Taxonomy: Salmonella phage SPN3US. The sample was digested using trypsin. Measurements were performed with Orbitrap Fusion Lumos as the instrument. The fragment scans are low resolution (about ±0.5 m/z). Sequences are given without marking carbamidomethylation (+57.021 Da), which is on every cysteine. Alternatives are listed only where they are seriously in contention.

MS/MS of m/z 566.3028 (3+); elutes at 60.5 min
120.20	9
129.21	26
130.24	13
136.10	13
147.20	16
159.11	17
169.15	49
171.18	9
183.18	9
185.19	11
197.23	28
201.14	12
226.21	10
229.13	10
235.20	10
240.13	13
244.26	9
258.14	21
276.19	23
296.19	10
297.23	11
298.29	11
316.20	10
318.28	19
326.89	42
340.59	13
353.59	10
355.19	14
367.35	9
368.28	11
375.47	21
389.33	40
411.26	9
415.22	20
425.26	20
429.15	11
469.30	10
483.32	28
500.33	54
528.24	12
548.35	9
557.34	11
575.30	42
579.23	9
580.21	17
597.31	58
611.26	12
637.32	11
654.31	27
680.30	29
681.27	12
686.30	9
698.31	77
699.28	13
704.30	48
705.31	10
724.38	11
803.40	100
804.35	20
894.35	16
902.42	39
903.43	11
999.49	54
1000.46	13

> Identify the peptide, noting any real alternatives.
KPAADNTPVVEWLEK - 99%

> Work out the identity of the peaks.
147.20 y1, 159.11 W immonium, 226.21 b2, 258.14 y2-H2O, 276.19 y2, 297.23 b3, 368.28 b4, 389.33 y3 or b8-H2O^2+, 483.32 b5, 500.33 y8^2+, 557.34 y4-H2O, 575.30 y4, 579.23 b6-H2O, 580.21 b6-NH3, 597.31 b6, 680.30 b7-H2O, 681.27 b7-H2O M+1, 686.30 y5-H2O, 698.31 b7, 699.28 b7 M+1, 704.30 y5, 705.31 y5 M+1, 803.40 y6, 804.35 y6 M+1, 894.35 b9, 902.42 y7, 903.43 y7 M+1, 999.49 y8, 1000.46 y8 M+1

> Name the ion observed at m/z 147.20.
At m/z 147.20 the ion is y1, which denotes the last residue (K), charge 1+.

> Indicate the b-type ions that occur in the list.
b2, b3, b4, b5, b6, b7 and b9.